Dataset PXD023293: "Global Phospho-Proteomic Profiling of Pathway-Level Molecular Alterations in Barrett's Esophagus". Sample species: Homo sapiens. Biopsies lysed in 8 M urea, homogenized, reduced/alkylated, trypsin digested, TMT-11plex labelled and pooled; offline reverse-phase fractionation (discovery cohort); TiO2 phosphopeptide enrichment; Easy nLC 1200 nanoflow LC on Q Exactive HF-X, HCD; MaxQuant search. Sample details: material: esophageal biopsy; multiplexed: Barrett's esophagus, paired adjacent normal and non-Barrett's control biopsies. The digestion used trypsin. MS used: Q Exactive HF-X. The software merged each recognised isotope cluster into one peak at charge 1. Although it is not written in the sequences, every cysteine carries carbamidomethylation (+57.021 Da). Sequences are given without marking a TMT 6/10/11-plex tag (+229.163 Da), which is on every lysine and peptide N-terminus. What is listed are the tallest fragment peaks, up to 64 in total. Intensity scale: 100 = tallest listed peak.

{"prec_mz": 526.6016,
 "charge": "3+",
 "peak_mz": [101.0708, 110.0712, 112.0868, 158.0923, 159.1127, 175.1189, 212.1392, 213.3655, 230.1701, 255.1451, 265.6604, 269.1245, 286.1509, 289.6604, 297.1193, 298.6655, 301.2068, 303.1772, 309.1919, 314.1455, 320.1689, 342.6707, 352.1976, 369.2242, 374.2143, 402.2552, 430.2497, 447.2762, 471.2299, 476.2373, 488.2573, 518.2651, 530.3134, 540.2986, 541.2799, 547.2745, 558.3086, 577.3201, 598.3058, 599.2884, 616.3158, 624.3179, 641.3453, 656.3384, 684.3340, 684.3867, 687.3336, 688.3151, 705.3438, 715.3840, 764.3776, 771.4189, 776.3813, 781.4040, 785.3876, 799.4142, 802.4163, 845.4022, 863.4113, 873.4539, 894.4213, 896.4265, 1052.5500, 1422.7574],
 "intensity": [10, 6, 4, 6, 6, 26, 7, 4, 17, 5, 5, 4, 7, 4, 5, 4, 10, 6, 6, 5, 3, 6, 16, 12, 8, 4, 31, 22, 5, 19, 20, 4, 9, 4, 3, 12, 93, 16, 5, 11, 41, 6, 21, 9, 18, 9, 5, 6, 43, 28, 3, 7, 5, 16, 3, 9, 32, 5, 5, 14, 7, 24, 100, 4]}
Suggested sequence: AEQM(ox)ASVQNAQR [99%]
Matched intensity: 57%; Bonds covered: 11 of 11; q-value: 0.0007; Protein: Tight junction protein 2 (TJP2, Q9UDY2); Residues: 665-676; Organism: Homo sapiens; Observed mass: 1576.783 Da; Order not shown by the fragments: none
Peak labels: y1 at 175.1189, y2 at 303.1772, y3 at 374.2143, y4 at 488.2573, y5 at 616.3158, y6 at 715.3840, y7 at 802.4163, y8 at 873.4539, b1 at 301.2068, b2 at 430.2497, b3 at 558.3086, b4 at 705.3438, b5 at 776.3813, b6 at 863.4113, y1-NH3 at 158.0923, y2-NH3 at 286.1509, y4-NH3 at 471.2299, y5-NH3 at 599.2884, y7-NH3 at 785.3876, b3-H2O at 540.2986, b3-NH3 at 541.2799, b4-CH4SO at 641.3453, b4-H2O at 687.3336, b4-NH3 at 688.3151, b6-CH4SO at 799.4142, b6-H2O at 845.4022, a2 at 402.2552, a3 at 530.3134, int(QNA) at 314.1455, imm. Q at 101.0708, imm. R-NH3 at 112.0868, cleaved tag at 230.1701